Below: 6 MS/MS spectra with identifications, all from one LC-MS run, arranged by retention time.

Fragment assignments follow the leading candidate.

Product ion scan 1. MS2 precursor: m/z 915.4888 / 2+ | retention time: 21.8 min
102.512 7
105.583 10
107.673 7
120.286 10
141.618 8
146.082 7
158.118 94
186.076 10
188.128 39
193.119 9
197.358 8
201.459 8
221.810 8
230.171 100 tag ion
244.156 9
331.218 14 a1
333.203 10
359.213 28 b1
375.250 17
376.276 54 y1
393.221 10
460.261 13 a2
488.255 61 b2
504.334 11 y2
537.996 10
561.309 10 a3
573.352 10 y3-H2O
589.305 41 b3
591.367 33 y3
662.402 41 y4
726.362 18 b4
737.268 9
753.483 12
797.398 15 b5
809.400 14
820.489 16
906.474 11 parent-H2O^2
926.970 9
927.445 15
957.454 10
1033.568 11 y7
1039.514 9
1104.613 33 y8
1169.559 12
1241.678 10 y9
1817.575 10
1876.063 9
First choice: [TMT6plex]-EETHAELEASQK[TMT6plex] (confidence 99%)
Modifications: a TMT 6/10/11-plex tag on the N-terminus and a TMT 6/10/11-plex tag on K12; Molecular formula: C72[13C]8H130N18[15N]2O28; Theoretical neutral mass: 1828.9573 Da

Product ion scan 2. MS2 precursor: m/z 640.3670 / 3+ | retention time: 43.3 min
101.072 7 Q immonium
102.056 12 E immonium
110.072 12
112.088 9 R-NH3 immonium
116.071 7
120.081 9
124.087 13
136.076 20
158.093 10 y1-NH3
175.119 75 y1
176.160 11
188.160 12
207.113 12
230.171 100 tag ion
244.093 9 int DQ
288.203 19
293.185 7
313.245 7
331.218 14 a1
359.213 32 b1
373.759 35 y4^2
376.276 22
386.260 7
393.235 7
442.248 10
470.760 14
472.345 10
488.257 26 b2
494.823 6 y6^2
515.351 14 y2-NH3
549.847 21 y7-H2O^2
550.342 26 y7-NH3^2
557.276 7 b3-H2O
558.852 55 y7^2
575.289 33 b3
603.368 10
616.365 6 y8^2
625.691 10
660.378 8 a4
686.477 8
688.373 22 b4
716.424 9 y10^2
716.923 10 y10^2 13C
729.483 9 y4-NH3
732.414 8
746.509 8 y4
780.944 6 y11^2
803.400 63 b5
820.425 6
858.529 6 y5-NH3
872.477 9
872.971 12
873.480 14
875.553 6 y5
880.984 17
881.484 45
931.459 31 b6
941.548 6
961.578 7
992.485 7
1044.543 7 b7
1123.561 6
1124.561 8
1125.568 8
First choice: [TMT6plex]-EESLDQLETLK[TMT6plex]R (confidence 99%)
Modifications: a TMT 6/10/11-plex tag on the N-terminus and a TMT 6/10/11-plex tag on K11; Molecular formula: C77[13C]8H145N19[15N]2O28; Theoretical neutral mass: 1918.0777 Da

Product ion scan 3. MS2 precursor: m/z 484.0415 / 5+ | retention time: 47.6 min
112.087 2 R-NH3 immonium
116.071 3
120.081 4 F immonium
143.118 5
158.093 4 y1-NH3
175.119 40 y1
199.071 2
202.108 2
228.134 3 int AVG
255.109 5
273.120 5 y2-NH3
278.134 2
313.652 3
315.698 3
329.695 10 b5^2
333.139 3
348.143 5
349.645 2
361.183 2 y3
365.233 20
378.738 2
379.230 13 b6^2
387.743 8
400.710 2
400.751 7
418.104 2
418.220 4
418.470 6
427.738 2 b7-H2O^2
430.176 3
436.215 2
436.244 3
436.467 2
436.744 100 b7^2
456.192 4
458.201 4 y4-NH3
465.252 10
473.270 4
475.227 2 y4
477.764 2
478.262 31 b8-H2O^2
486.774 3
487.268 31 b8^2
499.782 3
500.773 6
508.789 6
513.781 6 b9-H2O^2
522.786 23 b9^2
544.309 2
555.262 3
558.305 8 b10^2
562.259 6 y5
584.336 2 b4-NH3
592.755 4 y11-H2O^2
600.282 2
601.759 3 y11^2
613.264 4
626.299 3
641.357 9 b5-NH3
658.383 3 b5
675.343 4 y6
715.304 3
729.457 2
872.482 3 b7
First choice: [TMT6plex]-RGTGGVDTAAVGAVFDISNADR, carrying a calcium ion in place of two protons (+37.947 Da) at an undetermined site (confidence 90%)

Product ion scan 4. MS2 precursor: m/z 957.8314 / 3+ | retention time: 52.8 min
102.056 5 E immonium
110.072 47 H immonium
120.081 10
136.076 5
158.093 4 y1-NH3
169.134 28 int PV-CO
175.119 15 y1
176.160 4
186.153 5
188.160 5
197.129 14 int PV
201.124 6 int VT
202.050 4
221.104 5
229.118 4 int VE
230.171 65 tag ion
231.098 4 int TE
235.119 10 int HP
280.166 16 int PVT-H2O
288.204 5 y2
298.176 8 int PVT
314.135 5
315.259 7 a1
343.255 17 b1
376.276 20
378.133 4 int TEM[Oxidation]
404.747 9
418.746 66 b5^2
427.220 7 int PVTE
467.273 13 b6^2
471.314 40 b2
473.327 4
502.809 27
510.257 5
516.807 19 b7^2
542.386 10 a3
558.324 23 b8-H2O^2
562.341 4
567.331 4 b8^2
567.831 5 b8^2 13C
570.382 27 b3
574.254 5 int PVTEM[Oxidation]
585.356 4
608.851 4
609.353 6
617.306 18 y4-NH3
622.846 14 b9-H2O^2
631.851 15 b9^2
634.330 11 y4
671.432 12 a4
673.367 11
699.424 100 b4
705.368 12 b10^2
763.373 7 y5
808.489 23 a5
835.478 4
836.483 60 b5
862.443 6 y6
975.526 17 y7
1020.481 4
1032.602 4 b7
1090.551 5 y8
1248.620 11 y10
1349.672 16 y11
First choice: [TMT6plex]-LQVEHPVTEM[Oxidation]ITGTDLVEW[Dioxidation]QLR (confidence 85%) or another sequence or form (confidence 15%)
Modifications: a TMT 6/10/11-plex tag on the N-terminus, oxidation on M10 and dioxidation on W19; Molecular formula: C123[13C]4H204N31[15N]O41S; Theoretical neutral mass: 2870.4687 Da

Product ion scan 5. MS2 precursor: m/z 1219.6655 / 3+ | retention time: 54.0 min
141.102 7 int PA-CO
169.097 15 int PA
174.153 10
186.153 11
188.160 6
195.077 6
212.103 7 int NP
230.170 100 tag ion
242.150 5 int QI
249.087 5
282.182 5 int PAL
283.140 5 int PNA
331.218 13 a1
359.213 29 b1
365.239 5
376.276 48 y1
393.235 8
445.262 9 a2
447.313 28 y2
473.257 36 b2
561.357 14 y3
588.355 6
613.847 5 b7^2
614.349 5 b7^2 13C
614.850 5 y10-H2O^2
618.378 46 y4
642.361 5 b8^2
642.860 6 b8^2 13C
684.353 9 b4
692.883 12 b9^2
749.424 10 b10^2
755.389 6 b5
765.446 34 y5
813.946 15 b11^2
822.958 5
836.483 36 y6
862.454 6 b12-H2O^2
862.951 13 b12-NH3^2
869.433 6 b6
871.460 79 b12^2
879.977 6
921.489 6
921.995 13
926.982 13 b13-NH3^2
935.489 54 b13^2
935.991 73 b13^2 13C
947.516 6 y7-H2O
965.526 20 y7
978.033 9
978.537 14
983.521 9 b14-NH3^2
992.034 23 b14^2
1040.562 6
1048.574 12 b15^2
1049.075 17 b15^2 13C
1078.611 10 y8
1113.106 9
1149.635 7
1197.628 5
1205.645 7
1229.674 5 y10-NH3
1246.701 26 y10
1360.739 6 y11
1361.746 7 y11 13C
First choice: [TMT6plex]-ENPNANK[TMT6plex]GTLEDQIIQANPALEAFGNAK[TMT6plex] via the M+2 peak (confidence 95%)
Modifications: a TMT 6/10/11-plex tag on the N-terminus, a TMT 6/10/11-plex tag on K7 and a TMT 6/10/11-plex tag on K28; Molecular formula: C151[13C]12H263N40[15N]3O51; Theoretical neutral mass: 3653.9622 Da

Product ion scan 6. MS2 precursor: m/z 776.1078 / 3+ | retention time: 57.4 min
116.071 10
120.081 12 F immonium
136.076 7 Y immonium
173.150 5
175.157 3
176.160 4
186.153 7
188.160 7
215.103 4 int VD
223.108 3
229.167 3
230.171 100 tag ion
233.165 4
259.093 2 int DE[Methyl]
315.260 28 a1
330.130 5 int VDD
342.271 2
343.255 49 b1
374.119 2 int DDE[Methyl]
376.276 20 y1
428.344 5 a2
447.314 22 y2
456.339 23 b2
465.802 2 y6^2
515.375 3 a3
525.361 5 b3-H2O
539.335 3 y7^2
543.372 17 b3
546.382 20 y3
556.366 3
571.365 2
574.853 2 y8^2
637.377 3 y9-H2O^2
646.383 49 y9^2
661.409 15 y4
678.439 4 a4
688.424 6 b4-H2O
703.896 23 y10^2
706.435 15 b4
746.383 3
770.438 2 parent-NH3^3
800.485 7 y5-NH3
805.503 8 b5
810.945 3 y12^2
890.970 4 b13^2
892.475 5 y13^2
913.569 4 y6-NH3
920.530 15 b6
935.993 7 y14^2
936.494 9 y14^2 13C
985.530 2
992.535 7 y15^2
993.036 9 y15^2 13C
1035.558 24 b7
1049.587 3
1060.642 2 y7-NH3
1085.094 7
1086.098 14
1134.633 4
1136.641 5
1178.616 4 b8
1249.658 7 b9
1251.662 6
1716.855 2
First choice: [TMT6plex]-LLSYVDDE[Methyl]AFIRDVAK[TMT6plex] (confidence 90%)
Modifications: a TMT 6/10/11-plex tag on the N-terminus, methylation on E8 and a TMT 6/10/11-plex tag on K16; Molecular formula: C101[13C]8H174N22[15N]2O31; Theoretical neutral mass: 2325.2986 Da

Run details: Biological source: Mus musculus. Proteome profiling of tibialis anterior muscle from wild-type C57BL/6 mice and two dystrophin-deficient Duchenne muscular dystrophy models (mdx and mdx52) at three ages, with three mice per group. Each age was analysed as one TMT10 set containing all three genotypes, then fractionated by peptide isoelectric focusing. Sample conditions: strain: C57BL/6 background; material: tibialis anterior muscle; health: mixed: healthy and Duchenne muscular dystrophy models; multiplexed genotypes: wild type, mdx, mdx52 (3 mice each); fraction: IEF fraction 42. Proteins were proteolysed with trypsin. Peptides were fragmented with HCD and the spectra were recorded on Q Exactive.